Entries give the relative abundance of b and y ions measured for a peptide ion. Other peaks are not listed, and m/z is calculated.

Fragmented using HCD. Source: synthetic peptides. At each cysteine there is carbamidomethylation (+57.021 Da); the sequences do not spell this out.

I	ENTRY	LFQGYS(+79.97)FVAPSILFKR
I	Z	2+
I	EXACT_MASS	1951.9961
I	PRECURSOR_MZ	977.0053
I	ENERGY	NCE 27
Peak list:
175.119 11.0 y1
261.160 7.0 b2
303.214 5.0 y2
389.218 12.0 b3
446.240 9.0 b4
450.282 16.0 y3
563.366 11.0 y4
609.303 7.0 b5
676.450 4.0 y5
763.482 3.0 y6
782.900 11.0 y13++
846.929 5.0 y14++
860.535 100.0 y7
920.463 12.0 y15++
931.572 92.0 y8
1022.438 4.0 b8
1030.641 31.0 y9
1093.475 6.0 b9
1177.709 15.0 y10
1344.708 14.0 y11
1564.792 6.0 y13
$$$$

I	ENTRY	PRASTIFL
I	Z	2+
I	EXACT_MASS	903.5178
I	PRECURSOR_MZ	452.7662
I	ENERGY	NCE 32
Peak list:
132.102 32.0 y1
254.161 4.0 b2
257.143 2.0 b5++
279.170 41.0 y2
412.230 1.0 b4
513.278 51.0 b5
626.362 100.0 b6
773.430 31.0 b7
$$$$

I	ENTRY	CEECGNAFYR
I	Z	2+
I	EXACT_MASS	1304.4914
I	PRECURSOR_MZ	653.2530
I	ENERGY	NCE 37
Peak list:
175.119 35.0 y1
290.081 61.0 b2
338.182 27.0 y2
419.123 25.0 b3
485.251 24.0 y3
556.288 27.0 y4
670.331 16.0 y5
727.352 74.0 y6
887.383 89.0 y7
1016.425 100.0 y8
1145.468 18.0 y9
$$$$

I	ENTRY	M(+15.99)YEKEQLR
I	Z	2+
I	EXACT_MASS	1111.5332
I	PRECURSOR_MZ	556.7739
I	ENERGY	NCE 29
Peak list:
175.119 26.0 y1
288.203 9.0 y2
311.106 42.0 b2
337.203 7.0 y5++
401.725 10.0 y6++
416.262 27.0 y3
440.149 33.0 b3
483.256 18.0 y7++
545.304 54.0 y4
673.399 78.0 y5
697.286 6.0 b5
802.442 100.0 y6
965.505 25.0 y7
$$$$

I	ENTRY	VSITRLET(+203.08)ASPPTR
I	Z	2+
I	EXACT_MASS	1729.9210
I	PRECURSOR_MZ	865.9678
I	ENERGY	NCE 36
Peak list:
175.119 83.0 y1
187.108 19.0 b2
470.272 100.0 y4
557.341 49.0 b5
799.467 49.0 b7
932.468 59.0 y7
1061.511 57.0 y8
1174.595 93.0 y9
1261.663 18.0 b10
$$$$

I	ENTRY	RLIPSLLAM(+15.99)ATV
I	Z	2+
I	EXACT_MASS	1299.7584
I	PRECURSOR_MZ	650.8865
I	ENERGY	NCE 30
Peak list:
118.086 11.0 y1
219.134 55.0 y2
270.192 4.0 b2
290.171 9.0 y3
383.277 93.0 b3
397.268 56.0 b7++
432.787 100.0 b8++
437.206 6.0 y4
480.329 3.0 b4
506.305 65.0 b9++
508.244 6.0 y5
541.823 10.0 b10++
567.361 6.0 b5
592.347 29.0 b11++
621.328 3.0 y6
680.445 54.0 b6
793.529 81.0 b7
864.567 94.0 b8
918.496 15.0 y9
1011.602 45.0 b9
1082.639 39.0 b10
1183.687 4.0 b11
$$$$

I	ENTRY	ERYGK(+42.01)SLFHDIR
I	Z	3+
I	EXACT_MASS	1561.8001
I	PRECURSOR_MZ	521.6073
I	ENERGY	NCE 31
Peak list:
175.119 12.0 y1
270.648 34.0 y4++
288.203 100.0 y2
344.182 21.0 y5++
382.190 4.0 b6++
403.230 25.0 y3
540.289 53.0 y4
557.804 10.0 y9++
580.796 4.0 b9++
638.309 61.0 b10++
639.336 5.0 y10++
676.341 13.0 b5
687.357 61.0 y5
763.373 46.0 b6
800.441 5.0 y6
876.457 27.0 b7
887.473 13.0 y7
1023.526 23.0 b8
$$$$

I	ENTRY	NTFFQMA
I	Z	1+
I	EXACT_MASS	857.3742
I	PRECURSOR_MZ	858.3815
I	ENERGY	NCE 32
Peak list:
216.098 81.0 b2
221.095 10.0 y2
349.154 12.0 y3
363.166 100.0 b3
496.222 4.0 y4
510.235 23.0 b4
638.293 7.0 b5
769.334 3.0 b6
$$$$

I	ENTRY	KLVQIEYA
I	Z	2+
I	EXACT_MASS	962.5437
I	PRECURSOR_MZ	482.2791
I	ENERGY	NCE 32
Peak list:
235.160 4.0 b4++
242.186 6.0 b2
253.118 100.0 y2
341.255 15.0 b3
382.161 3.0 y3
469.313 34.0 b4
582.397 52.0 b5
711.440 89.0 b6
874.503 11.0 b7
$$$$

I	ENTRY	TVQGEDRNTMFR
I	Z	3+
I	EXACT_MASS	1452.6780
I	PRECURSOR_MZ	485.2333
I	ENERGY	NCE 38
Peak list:
175.119 100.0 y1
201.123 29.0 b2
322.187 21.0 y2
412.713 50.0 y6++
453.228 22.0 y3
470.227 39.0 y7++
534.748 6.0 y8++
554.276 18.0 y4
563.259 62.0 y9++
627.288 96.0 y10++
668.318 33.0 y5
676.822 11.0 y11++
$$$$

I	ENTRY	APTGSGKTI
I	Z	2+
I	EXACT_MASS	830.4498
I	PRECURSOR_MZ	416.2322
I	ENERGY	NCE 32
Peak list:
132.102 16.0 y1
169.097 48.0 b2
233.150 29.0 y2
270.145 8.0 b3
327.166 3.0 b4
350.685 1.0 b8++
361.245 9.0 y3
380.714 92.0 y8++
418.266 14.0 y4
471.220 4.0 b6
505.298 12.0 y5
562.320 58.0 y6
599.315 8.0 b7
663.367 100.0 y7
700.362 5.0 b8
760.420 8.0 y8
$$$$

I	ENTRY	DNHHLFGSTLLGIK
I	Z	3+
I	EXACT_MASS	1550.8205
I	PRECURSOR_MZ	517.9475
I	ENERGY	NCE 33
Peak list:
147.113 62.0 y1
159.113 9.0 y3++
215.655 1.0 y4++
230.077 4.0 b2
252.601 13.0 b4++
260.197 17.0 y2
272.197 2.0 y5++
309.143 25.0 b5++
317.218 58.0 y3
322.721 2.0 y6++
367.136 26.0 b3
382.677 16.0 b6++
411.188 18.0 b7++
430.302 49.0 y4
454.704 10.0 b8++
468.282 2.0 y9++
504.195 100.0 b4
505.228 24.0 b9++
543.386 33.0 y5
561.770 15.0 b10++
593.353 8.0 y11++
617.279 54.0 b5
644.434 21.0 y6
646.823 9.0 b12++
661.883 7.0 y12++
731.466 20.0 y7
764.347 9.0 b6
788.488 71.0 y8
821.369 8.0 b7
908.401 3.0 b8
935.556 25.0 y9
1009.449 5.0 b9
1048.640 3.0 y10
1122.533 4.0 b10
1292.638 4.0 b12
$$$$

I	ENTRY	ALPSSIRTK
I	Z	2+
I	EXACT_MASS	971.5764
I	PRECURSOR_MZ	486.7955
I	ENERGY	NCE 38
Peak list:
147.113 2.0 y1
185.128 8.0 b2
248.160 2.0 y2
346.208 2.0 y6++
394.735 55.0 y7++
404.262 5.0 y3
517.346 7.0 y4
604.378 42.0 y5
691.410 100.0 y6
788.462 64.0 y7
$$$$